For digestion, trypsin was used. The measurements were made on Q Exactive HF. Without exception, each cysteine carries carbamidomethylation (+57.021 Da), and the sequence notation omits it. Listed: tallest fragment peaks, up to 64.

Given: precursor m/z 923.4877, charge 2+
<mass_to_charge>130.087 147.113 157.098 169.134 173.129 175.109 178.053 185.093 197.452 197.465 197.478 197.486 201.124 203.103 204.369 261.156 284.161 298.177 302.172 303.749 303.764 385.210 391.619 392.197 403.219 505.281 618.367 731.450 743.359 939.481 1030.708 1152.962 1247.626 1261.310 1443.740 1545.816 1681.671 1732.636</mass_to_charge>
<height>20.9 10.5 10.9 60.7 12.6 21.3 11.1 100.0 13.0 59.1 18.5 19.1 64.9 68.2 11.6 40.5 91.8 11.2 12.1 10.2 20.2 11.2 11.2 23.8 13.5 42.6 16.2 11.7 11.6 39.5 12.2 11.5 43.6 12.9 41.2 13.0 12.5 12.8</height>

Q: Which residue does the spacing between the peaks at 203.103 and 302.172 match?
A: The distance between the peaks is 99.069, which fits the residue mass of valine (V), 99.068.

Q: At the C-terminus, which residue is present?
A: Lysine [K].

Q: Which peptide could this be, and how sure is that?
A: TTVTPVSQDDALLLMNK
ID confidence: 99%

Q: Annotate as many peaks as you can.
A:
- y1, 147.11
- y2, 261.16
- y3, 392.20
- y4, 505.28
- y5, 618.37
- y6, 731.45
- y11, 1247.63
- b2, 203.10
- b3, 302.17
- b4, 403.22
- y1-NH3, 130.09
- b2-H2O, 185.09
- b3-H2O, 284.16
- b4-H2O, 385.21
- a2, 175.11
- internal TV-CO, 173.13
- internal TV, 201.12
- internal VTP, 298.18

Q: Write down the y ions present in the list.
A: y1, y2, y3, y4, y5, y6 and y11.

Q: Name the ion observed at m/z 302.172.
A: The signal at m/z 302.172 is annotated b3: the first 3 residues (TTV), charge 1+.